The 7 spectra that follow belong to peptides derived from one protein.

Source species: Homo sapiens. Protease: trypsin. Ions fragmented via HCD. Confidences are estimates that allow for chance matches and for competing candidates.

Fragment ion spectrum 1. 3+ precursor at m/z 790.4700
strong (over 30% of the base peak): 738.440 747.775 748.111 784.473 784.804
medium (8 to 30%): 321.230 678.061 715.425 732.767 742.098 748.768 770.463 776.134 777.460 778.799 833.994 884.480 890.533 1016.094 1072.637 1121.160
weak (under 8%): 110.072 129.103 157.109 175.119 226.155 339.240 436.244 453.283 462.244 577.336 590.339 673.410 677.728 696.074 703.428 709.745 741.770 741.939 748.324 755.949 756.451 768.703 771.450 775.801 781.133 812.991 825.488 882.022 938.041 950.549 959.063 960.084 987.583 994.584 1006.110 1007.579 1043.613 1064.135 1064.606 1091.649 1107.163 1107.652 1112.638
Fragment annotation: 110.072: immonium H, 157.109: y1-H2O, 175.119: y1, 226.155: b2, 321.230: b3-H2O, 339.240: b3, 453.283: b5, 462.244: PIGGH internal, 590.339: b6, 673.410: y12++, 677.728: y19+++, 703.428: b7, 715.425: y20+++, 741.939: y13++, 747.775: y21+++, 748.111: y21+++ iso1, 777.460: y14++, 784.473: parent-H2O+++, 784.804: parent-NH3+++, 825.488: y15-NH3++, 833.994: y15++, 882.022: y16-NH3++, 890.533: y16++, 950.549: y17-NH3++, 959.063: y17++, 987.583: y18++, 1007.579: b10-NH3, 1016.094: y19++, 1064.135: y20-NH3++, 1072.637: y20++, 1112.638: y21-NH3++, 1121.160: y21++
Proposed peptide: KPIGGHILAHASTTRISLRKGR (confident)

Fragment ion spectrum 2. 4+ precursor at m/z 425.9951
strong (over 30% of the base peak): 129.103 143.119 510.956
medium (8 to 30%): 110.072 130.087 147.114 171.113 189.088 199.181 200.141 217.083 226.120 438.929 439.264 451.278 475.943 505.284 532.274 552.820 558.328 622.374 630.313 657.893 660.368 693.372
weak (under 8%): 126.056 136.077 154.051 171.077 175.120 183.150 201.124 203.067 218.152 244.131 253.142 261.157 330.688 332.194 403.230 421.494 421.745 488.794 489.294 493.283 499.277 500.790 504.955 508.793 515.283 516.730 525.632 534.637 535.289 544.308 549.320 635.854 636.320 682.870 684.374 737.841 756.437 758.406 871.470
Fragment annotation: 129.103: y1-H2O, 130.087: y1-NH3, 143.119: a2, 147.114: y1, 171.113: b2, 189.088: SE-CO internal, 200.141: AK internal, 201.124: LS internal, 217.083: SE internal, 244.131: y2-NH3, 261.157: y2, 330.688: y6++, 332.194: y3, 403.230: y4, 421.494: parent-H2O++++, 421.745: parent-H2O++++ iso1, 438.929: y12+++, 439.264: y12+++ iso1, 451.278: y8++, 508.793: y9++, 510.956: y14+++, 532.274: y5, 549.320: y10-H2O++, 558.328: y10++, 622.374: y11++, 657.893: y12++, 660.368: y6
Proposed peptide: GLSEAKVDKIKEAANK (confident)

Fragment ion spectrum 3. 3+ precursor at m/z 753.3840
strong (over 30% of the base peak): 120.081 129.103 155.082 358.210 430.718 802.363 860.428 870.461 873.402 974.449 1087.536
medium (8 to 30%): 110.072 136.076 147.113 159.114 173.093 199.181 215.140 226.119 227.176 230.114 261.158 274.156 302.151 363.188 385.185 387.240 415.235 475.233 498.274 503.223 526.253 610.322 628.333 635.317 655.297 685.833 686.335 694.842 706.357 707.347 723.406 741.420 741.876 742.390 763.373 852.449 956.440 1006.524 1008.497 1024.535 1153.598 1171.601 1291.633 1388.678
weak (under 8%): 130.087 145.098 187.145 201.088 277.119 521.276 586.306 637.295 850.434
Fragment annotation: 120.081: immonium F, 129.103: y1-H2O, 130.087: y1-NH3, 136.076: immonium Y, 147.113: y1, 155.082: PG internal, 173.093: a2, 187.145: LT-CO internal, 199.181: LI-CO internal, 201.088: b2, 215.140: LT internal, 227.176: LI internal, 277.119: FE internal, 302.151: PGF internal, 363.188: y3, 415.235: PGFL internal, 526.253: y4, 586.306: b11++, 610.322: b6-H2O, 628.333: b6, 655.297: y5, 685.833: y12-H2O++, 686.335: y12-NH3++, 694.842: y12++, 723.406: b7-H2O, 741.420: b7, 802.363: y6, 852.449: b8-H2O, 870.461: b8, 873.402: y7, 956.440: y8-H2O, 974.449: y8, 1006.524: b10-H2O, 1024.535: b10, 1087.536: y9, 1153.598: b11-H2O, 1171.601: b11, 1291.633: y11, 1388.678: y12
Proposed peptide: EAAN[Deamidated]KLIEPGFLTAFEYSEK (confident)

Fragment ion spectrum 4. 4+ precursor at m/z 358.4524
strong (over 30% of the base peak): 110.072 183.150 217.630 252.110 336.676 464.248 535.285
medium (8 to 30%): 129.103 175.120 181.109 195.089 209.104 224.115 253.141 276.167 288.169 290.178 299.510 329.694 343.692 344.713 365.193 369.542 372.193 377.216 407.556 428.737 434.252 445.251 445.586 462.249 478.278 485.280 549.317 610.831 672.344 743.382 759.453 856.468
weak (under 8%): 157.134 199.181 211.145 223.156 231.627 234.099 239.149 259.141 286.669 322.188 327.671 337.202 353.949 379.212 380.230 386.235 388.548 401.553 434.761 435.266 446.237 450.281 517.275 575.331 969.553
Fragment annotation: 110.072: immonium H, 175.120: y1, 181.109: AH-CO internal, 183.150: a2, 195.089: GH internal, 209.104: AH internal, 211.145: b2, 224.115: y4-NH3++, 231.627: b5++, 252.110: GGH internal, 259.141: y2-NH3, 276.167: y2, 288.169: b6++, 299.510: b9+++, 322.188: LAH internal, 327.671: y6-H2O++, 336.676: y6++, 344.713: b7++, 353.949: parent-H2O++++, 365.193: IGGH internal, 369.542: y10+++, 372.193: y7++, 377.216: y3, 380.230: b8++, 388.548: y11+++, 407.556: y12+++, 428.737: y8++, 434.252: a5, 445.251: y13+++, 445.586: y13+++ iso1, 446.237: y4-H2O, 462.249: b5, 464.248: y4, 485.280: y9++, 517.275: y5-H2O, 535.285: y5, 575.331: b6, 610.831: y12++, 672.344: y6, 743.382: y7, 759.453: b8, 856.468: y8, 969.553: y9
Proposed peptide: PIGGHILAHASTTR (confident)

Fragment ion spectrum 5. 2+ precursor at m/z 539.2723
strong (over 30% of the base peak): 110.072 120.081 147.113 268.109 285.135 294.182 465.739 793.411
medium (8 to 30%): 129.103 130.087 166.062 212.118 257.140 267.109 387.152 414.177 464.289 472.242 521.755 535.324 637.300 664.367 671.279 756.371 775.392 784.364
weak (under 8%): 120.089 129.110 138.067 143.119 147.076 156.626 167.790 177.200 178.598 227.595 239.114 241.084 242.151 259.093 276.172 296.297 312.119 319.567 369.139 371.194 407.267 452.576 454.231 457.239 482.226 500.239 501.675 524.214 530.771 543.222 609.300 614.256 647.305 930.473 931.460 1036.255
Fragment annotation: 110.072: immonium H, 120.081: immonium F, 129.103: y1-H2O, 130.087: y1-NH3, 147.113: y1, 239.114: HE-CO internal, 241.084: EE-H2O internal, 242.151: AGI internal, 257.140: a2, 259.093: EE internal, 267.109: HE internal, 276.172: y2-H2O, 285.135: b2, 294.182: y2, 371.194: EAGI internal, 387.152: EEAG internal, 407.267: y3, 414.177: b3, 464.289: y4, 465.739: y8++, 535.324: y5, 543.222: b4, 614.256: b5, 664.367: y6, 671.279: b6, 756.371: a7, 784.364: b7, 793.411: y7, 930.473: y8
Proposed peptide: FHEEAGIFK (confident)

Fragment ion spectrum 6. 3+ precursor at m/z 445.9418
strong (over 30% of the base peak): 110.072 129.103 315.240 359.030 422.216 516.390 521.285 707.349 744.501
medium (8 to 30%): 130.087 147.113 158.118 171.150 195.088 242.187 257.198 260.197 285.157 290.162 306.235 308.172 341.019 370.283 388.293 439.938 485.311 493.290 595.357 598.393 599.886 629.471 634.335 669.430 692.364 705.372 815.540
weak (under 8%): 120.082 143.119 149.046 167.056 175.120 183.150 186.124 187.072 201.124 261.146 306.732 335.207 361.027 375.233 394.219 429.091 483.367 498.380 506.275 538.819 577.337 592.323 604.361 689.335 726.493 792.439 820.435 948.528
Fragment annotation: 110.072: immonium H, 129.103: y1-H2O, 130.087: y1-NH3, 147.113: y1, 187.072: AD internal, 195.088: b2, 242.187: y2-H2O, 257.198: KK internal, 260.197: y2, 261.146: b5++, 285.157: GIN internal, 290.162: b3-H2O, 308.172: b3, 315.240: y5++, 370.283: y3-H2O, 388.293: y3, 394.219: a4, 422.216: b4, 439.938: parent-H2O+++, 483.367: IKKL internal, 485.311: DIKK internal, 493.290: a5, 498.380: y4-H2O, 516.390: y4, 521.285: b5, 538.819: b10++, 592.323: b6, 595.357: b11++, 599.886: y11++, 629.471: y5, 689.335: b7-H2O, 707.349: b7, 726.493: y6-H2O, 744.501: y6, 792.439: a8, 815.540: y7, 820.435: b8, 948.528: b9
Proposed peptide: HGINVADIKKLK (confident)

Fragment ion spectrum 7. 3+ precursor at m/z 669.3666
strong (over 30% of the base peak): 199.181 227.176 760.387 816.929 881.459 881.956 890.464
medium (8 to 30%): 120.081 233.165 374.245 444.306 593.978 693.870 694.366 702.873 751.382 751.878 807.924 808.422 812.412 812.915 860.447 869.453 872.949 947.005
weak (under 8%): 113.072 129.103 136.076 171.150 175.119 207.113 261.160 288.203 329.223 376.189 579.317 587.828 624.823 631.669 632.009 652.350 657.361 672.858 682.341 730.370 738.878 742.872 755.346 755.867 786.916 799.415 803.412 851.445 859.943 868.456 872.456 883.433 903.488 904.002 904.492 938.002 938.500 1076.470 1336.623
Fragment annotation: 120.081: immonium F, 175.119: y1, 199.181: a2, 227.176: b2, 233.165: IF-CO internal, 261.160: IF internal, 288.203: y2, 374.245: b3, 376.189: FID internal, 444.306: y3, 579.317: y9-NH3++, 587.828: y9++, 593.978: y14+++, 631.669: y15+++, 632.009: y15+++ iso1, 652.350: y10++, 693.870: y11-H2O++, 694.366: y11-NH3++, 702.873: y11++, 751.382: y12-H2O++, 751.878: y12-NH3++, 760.387: y12++, 807.924: y13-H2O++, 808.422: y13-NH3++, 816.929: y13++, 859.943: b14++, 881.459: y14-H2O++, 881.956: y14-NH3++, 890.464: y14++, 938.002: y15-H2O++, 938.500: y15-NH3++, 947.005: y15++
Proposed peptide: IIFIDTENTFRPDRLR (confident)

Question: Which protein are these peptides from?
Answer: Meiotic recombination protein DMC1/LIM15 homolog (DMC1, Q14565).

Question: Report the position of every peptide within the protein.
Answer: HGINVADIKKLK (30-41), GLSEAKVDKIKEAANK (64-79), EAANKLIEPGFLTAFEYSEK (75-94), IIFIDTENTFRPDRLR (156-171), FHEEAGIFK (210-218), KPIGGHILAHASTTRISLRKGR (286-307), PIGGHILAHASTTR (287-300).

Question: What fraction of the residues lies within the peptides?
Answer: Of 340 residues, they cover 90 (26%).